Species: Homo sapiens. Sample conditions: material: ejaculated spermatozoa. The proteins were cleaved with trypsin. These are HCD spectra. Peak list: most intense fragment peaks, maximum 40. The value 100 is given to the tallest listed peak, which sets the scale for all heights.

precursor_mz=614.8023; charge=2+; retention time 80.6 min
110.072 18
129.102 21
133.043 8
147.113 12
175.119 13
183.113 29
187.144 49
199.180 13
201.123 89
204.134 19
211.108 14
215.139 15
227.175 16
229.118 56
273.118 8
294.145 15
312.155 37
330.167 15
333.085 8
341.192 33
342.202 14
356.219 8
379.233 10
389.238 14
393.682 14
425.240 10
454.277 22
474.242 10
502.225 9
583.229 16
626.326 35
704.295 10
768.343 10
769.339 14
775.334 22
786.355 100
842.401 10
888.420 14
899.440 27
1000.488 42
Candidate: EVTIC[Carbamidomethyl]GDLHGK
Estimated probability: 0.99
PTMs: carbamidomethylation on C5
Calculated monoisotopic mass: 1227.5918 Da
Protein's organism: Homo sapiens
Precursor neutral mass: 1227.590 Da
Order not fixed by the main ion series: E1-V2, G6-D7
Peak annotations:
mz,ion
110.072,immonium H
129.102,y1-H2O
133.043,immonium C(cam)
147.113,y1
187.144,int TI-CO
201.123,a2
204.134,y2
211.108,b2-H2O
215.139,int TI
229.118,b2
312.155,b3-H2O
330.167,b3
333.085,int C[Carbamidomethyl]GD
341.192,y3
393.682,y7++
425.240,b4-H2O
454.277,y4
626.326,y6
768.343,y7-H2O
775.334,b7
786.355,y7
888.420,b8
899.440,y8
1000.488,y9